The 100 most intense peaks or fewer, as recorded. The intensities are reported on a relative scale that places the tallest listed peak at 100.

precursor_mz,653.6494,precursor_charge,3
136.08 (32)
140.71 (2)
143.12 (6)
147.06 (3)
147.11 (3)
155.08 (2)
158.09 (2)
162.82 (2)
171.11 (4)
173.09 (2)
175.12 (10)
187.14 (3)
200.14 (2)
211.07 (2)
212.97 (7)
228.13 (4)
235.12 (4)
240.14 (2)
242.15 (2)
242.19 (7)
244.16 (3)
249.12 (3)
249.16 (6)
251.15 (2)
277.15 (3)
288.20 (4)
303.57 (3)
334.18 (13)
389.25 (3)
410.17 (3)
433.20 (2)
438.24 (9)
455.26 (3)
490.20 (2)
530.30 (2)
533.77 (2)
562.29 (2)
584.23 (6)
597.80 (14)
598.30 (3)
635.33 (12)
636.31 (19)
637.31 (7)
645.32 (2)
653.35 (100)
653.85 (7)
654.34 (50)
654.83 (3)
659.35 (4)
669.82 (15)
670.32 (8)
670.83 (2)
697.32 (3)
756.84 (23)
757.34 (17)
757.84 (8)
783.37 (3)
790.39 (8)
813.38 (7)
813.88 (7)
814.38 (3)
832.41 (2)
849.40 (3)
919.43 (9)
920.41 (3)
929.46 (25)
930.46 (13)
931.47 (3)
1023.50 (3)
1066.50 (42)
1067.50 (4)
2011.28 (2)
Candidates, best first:
* GLYLC(+71.04)GSGAHPGGGVMGAAGR: almost certain
PTMs: propionamide on C5 | Formula: C82H131N27O25S2 | Calculated monoisotopic mass: 1957.9251 Da | Explained intensity: 37% | Cleavages seen: 8 of 20 | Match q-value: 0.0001 | From protein: Pyridine nucleotide-disulfide oxidoreductase domain-containing protein 2 (PYROXD2, Q3MHH6) | Species: Bos taurus
Ion assignments:
136.08 immonium Y
929.46 y11
756.84 y17(2+)
757.34 y17(2+) iso1
669.82 y16(2+)
597.80 y14(2+)
334.18 b3
930.46 y11 iso1
175.12 y1
757.84 y17(2+) iso2
670.32 y16(2+) iso1
813.38 y18(2+)
813.88 y18(2+) iso1
143.12 a2
249.16 int(LY-CO)
171.11 b2
235.12 int(HP)
598.30 y14(2+) iso1
277.15 int(LY)
670.83 y16(2+) iso2
832.41 y10
158.09 y1-NH3
155.08 int(PG)

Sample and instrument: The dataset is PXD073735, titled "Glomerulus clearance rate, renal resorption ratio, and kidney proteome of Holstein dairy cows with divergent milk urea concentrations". The analysed material came from Bos taurus. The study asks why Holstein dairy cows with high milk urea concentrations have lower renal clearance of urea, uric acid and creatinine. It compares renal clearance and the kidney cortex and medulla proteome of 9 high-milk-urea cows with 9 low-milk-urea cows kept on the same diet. The sample: strain: German Holstein; material: kidney cortex and medulla; medium: total mixed ration, 15% crude protein. The digest was prepared with trypsin. Data were collected on Q Exactive HF.